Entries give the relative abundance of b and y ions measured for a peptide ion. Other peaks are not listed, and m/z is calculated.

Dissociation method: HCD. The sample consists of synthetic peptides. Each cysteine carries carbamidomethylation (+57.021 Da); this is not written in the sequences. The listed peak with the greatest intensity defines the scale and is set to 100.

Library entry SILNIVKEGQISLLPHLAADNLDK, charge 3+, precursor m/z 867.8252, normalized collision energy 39
147.113 33 y1
201.123 100 b2
262.140 42 y2
314.207 38 b3
375.224 16 y3
428.250 53 b4
489.267 29 y4
498.759 18 y9++
541.334 26 b5
547.285 10 y10++
604.294 18 y5
640.403 9 b6
675.331 28 y6
746.368 50 y7
760.428 49 y14++
859.452 47 y8
897.540 13 b8
996.511 21 y9
1082.620 16 b10
1093.564 62 y10
1206.648 10 y11
1319.732 4 y12
1406.764 6 y13

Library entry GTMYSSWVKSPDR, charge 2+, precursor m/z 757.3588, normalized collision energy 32
159.076 10 b2
175.119 51 y1
290.117 14 b3
290.146 1 y2
387.199 34 y3
444.240 7 y7++
453.180 6 b4
474.231 73 y4
487.756 13 y8++
531.272 24 y9++
540.212 3 b5
602.326 74 y5
612.804 33 y10++
627.244 4 b6
678.324 23 y11++
701.394 63 y6
728.848 7 y12++
887.473 43 y7
912.392 3 b8
974.505 57 y8
1061.537 100 y9
1127.519 6 b10
1224.601 44 y10
1339.599 3 b12
1355.641 13 y11

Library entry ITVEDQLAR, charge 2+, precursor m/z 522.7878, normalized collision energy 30
175.119 14 y1
215.139 39 b2
246.156 7 y2
359.240 5 y3
415.722 10 y7++
443.250 2 b4
466.246 5 y8++
487.299 16 y4
602.326 36 y5
731.368 73 y6
830.437 100 y7
931.484 48 y8

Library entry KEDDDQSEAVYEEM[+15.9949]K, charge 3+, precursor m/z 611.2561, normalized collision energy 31
147.113 10 y1
294.148 19 y2
358.152 17 y5++
366.146 3 b6++
373.172 4 b3
407.686 3 y6++
409.662 4 b7++
423.191 12 y3
474.183 3 b8++
509.702 4 b9++
552.233 35 y4
715.297 100 y5
731.284 27 b6
814.365 32 y6
818.316 17 b7
885.402 31 y7
947.359 36 b8
1018.396 49 b9
1101.477 3 y9
1117.464 9 b10

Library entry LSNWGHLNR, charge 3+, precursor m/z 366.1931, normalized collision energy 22
175.119 2 y1
201.123 6 b2
270.156 4 y4++
289.162 3 y2
298.667 5 y5++
391.706 17 y6++
402.246 8 y3
448.728 25 y7++
492.244 100 y8++
539.305 6 y4
596.326 21 y5
782.406 7 y6

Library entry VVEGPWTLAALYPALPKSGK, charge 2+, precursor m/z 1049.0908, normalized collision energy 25
199.144 5 b2
204.134 2 y2
291.166 6 y3
328.187 2 b3
385.208 3 b4
419.261 2 y4
482.261 1 b5
516.314 80 y5
629.398 6 y6
668.340 8 b6
700.435 3 y7
769.388 13 b7
797.488 100 y8
856.990 23 y16++
882.472 16 b8
885.501 52 y17++
950.022 56 y18++
953.509 19 b9
960.551 62 y9
976.038 2 b19++
999.557 4 y19++
1024.546 23 b10
1073.635 36 y10
1137.630 35 b11
1144.672 45 y11
1215.710 56 y12
1300.694 35 b12
1328.794 25 y13
1429.841 16 y14
1468.783 4 b14
1581.868 11 b15
1615.921 2 y15
1712.973 4 y16
1769.995 3 y17
1899.037 2 y18

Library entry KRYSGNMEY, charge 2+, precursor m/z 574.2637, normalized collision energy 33
182.081 75 y1
285.203 7 b2
311.124 5 y2
353.685 23 b6++
419.205 37 b7++
442.164 5 y3
448.267 4 b3
483.727 59 b8++
535.299 5 b4
592.320 14 b5
706.363 100 b6
837.404 74 b7
966.446 72 b8
1019.425 6 y8

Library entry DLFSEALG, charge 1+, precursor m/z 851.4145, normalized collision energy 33
189.123 15 y2
229.118 100 b2
260.160 5 y3
376.187 62 b3
389.203 2 y4
463.219 27 b4
592.261 17 b5
663.298 43 b6